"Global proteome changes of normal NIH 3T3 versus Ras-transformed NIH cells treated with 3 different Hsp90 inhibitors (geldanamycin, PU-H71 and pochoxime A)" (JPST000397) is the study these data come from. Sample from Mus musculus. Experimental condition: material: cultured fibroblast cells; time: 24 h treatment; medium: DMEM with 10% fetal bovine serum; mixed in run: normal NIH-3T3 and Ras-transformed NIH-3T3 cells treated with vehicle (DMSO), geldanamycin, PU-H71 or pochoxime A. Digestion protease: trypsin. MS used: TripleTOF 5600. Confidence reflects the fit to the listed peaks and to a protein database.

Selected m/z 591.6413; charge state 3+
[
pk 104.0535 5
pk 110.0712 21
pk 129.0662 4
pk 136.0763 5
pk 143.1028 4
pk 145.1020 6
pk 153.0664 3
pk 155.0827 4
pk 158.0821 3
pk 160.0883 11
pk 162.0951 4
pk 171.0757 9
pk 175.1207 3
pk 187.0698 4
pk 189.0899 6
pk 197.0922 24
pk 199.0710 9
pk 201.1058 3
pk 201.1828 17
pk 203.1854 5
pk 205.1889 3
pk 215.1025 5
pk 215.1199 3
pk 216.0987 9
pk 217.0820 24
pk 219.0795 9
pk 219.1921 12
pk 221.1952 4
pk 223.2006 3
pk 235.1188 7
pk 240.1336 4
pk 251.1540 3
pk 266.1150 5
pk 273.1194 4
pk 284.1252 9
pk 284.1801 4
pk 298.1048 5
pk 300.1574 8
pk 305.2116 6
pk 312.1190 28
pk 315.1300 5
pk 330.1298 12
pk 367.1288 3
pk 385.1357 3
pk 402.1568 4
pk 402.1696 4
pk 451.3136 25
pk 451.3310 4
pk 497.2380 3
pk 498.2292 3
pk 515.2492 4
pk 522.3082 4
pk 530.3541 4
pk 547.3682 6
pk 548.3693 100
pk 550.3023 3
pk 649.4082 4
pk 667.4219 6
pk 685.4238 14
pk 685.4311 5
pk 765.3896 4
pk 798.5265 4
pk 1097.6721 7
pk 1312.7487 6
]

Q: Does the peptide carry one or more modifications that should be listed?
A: Yes. The peptide carries the following: acetylation on the N-terminus and an iTRAQ 8-plex tag on K13.

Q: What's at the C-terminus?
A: Residue: lysine (K).

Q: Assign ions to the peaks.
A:
| m/z | ion |
|---|---|
| 104.0535 | imm. M |
| 110.0712 | imm. H |
| 187.0698 | internal GE |
| 197.0922 | b2-18 |
| 199.0710 | internal TD-18 |
| 215.1025 | b2 |
| 216.0987 | internal SQ |
| 217.0820 | internal TD |
| 219.0795 | internal MS |
| 235.1188 | internal HP |
| 273.1194 | internal SQG |
| 300.1574 | internal GEL |
| 305.2116 | cleaved tag |
| 312.1190 | b3-18 |
| 315.1300 | internal QGE |
| 330.1298 | b3 |
| 451.3136 | y1 |
| 548.3693 | y2 |
| 667.4219 | y3-18 |
| 685.4311 | y3 |
| 798.5265 | y4 |
| 1097.6721 | y7 |
| 1312.7487 | y9 |

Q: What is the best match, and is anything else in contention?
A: [Acetyl]-ATDMSQGELIHPK[iTRAQ8plex]
Est. probability: 99%

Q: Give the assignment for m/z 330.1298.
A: The signal at m/z 330.1298 corresponds to b3, namely the first 3 residues (ATD), charge 1+.